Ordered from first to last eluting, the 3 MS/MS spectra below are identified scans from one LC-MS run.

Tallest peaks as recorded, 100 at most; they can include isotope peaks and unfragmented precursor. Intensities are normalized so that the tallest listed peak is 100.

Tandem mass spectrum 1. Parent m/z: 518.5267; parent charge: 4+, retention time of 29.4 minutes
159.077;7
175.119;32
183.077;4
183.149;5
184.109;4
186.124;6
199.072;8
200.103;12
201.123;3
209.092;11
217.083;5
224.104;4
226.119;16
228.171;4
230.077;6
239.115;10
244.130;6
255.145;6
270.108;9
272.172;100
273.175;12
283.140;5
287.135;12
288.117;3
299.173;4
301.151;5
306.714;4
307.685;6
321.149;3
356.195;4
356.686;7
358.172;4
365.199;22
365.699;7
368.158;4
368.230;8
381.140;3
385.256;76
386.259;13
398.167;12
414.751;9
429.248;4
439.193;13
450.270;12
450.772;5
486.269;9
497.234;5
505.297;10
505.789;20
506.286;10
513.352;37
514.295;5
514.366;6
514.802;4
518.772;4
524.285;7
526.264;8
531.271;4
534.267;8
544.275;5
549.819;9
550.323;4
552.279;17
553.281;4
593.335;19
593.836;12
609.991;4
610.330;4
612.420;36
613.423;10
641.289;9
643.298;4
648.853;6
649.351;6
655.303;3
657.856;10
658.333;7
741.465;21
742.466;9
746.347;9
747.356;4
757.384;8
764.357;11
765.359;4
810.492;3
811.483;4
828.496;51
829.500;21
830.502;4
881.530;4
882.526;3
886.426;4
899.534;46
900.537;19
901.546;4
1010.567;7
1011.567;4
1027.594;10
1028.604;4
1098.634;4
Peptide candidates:
1) DKGKDNVESAQASEVKPLR - 98%
Modifications: none | Theoretical neutral mass: 2070.0705 Da | Precursor neutral mass: 2070.078 Da
Labelled peaks:
int(SA)	159.077
y1	175.119
int(KG)	186.124
int(ES-H2O)	199.072
int(AQ)	200.103
int(ES)	217.083
b2-H2O	226.119
int(VK)	228.171
int(DN)	230.077
b2	244.130
int(ESA-H2O)	270.108
b3-H2O	283.140
int(SAQ)	287.135
int(ESA)	288.117
b3	301.151
y5^2	306.714
b6-NH3^2	321.149
int(KDN)	358.172
y3-NH3	368.230
y3	385.256
y3+i	386.259
y7^2	414.751
b4	429.248
y8^2	450.270
y8^2+i	450.772
y9-H2O^2	505.297
y9-NH3^2	505.789
y9-NH3^2+i	506.286
y4	513.352
y9^2	514.295
b5-H2O	526.264
b5	544.275
y10^2	549.819
y10^2+i	550.323
y11^2	593.335
y11^2+i	593.836
y17^3	609.991
y17^3+i	610.330
y5	612.420
y5+i	613.423
b6-NH3	641.289
y12-H2O^2	648.853
y12-H2O^2+i	649.351
y12^2	657.856
y6	741.465
y6+i	742.466
b7	757.384
y7-H2O	810.492
y7	828.496
y7+i	829.500
y7+2i	830.502
y8-H2O	881.530
y8-H2O+i	882.526
b8	886.426
y8	899.534
y8+i	900.537
y8+2i	901.546
y9-NH3	1010.567
y9-NH3+i	1011.567
y9	1027.594
y9+i	1028.604
y10	1098.634

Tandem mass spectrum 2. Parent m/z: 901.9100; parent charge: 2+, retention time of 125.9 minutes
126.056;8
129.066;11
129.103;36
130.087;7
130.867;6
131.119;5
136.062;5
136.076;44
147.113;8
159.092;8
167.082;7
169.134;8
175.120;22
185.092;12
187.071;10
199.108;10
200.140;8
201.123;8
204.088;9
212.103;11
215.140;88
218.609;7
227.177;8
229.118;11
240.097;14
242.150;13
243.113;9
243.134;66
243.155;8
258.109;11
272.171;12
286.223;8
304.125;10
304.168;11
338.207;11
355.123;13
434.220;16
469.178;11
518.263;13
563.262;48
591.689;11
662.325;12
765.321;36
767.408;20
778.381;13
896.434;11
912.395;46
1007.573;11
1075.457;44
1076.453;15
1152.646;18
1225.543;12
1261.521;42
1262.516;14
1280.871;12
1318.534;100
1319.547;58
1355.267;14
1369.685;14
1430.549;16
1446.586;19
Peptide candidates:
1) ELIQGGEYFSDEQMR picked at isotope +1 - 90%
Modifications: none | Theoretical neutral mass: 1800.7989 Da | Precursor neutral mass: 1801.805 Da (M+1 peak)
Labelled peaks:
immonium Y	136.076
y1	175.120
int(GE)	187.071
a2	215.140
int(LI)	227.177
int(EQ-H2O)	240.097
int(IQ)	242.150
b2	243.134
int(EQ)	258.109
b3-H2O	338.207
y3	434.220
y4	563.262
y6	765.321
y7	912.395
y8	1075.457
y8+i	1076.453
y10	1261.521
y10+i	1262.516
y11	1318.534
y11+i	1319.547

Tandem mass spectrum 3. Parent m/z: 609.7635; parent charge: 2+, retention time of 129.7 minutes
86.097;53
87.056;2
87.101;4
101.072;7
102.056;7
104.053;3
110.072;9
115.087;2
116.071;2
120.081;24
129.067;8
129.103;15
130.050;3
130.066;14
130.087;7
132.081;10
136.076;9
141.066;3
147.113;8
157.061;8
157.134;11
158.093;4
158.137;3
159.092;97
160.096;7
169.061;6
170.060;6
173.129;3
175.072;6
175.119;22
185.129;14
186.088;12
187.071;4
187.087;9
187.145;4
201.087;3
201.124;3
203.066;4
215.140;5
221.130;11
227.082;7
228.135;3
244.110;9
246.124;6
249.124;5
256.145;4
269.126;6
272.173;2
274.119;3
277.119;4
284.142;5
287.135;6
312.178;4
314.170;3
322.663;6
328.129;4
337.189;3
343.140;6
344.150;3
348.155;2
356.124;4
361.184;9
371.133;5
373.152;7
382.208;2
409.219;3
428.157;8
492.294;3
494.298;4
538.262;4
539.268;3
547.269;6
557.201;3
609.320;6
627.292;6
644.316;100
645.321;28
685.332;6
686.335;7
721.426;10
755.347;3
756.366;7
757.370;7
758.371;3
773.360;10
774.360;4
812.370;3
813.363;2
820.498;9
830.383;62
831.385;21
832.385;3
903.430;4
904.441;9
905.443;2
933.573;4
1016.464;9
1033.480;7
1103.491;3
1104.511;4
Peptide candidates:
1) N[Deamidated]SWGEPWGER - 99%
Modifications: deamidation on N1 | Theoretical neutral mass: 1217.5102 Da | Precursor neutral mass: 1217.512 Da
Labelled peaks:
immonium E	102.056
y1-NH3	158.093
immonium W	159.092
immonium W+i	160.096
int(GE-H2O)	169.061
a2	175.072
y1	175.119
int(GE)	187.071
b2	203.066
int(WG)	244.110
int(SW-CO)	246.124
int(PW-CO)	256.145
int(SW)	274.119
int(PW)	284.142
y2-NH3	287.135
y5^2	322.663
y3	361.184
b3-H2O	371.133
int(WGE)	373.152
b4-H2O	428.157
y4	547.269
b5-H2O	557.201
y5-NH3	627.292
y5	644.316
y5+i	645.321
y6-H2O	755.347
y6	773.360
y6+i	774.360
y7-H2O	812.370
y7-NH3	813.363
y7	830.383
y7+i	831.385
y7+2i	832.385
y8	1016.464
y9	1103.491

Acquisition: Sample species: Homo sapiens. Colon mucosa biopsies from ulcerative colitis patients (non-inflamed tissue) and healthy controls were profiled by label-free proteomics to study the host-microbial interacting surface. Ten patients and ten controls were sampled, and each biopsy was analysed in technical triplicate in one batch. Experimental condition: material: colon mucosa biopsy (sigmoid); clinical group: healthy control; method: nanoLC C18, Q Exactive Plus, positive DDA, label-free. Protein cleavage by trypsin. Which fragmentation method? HCD.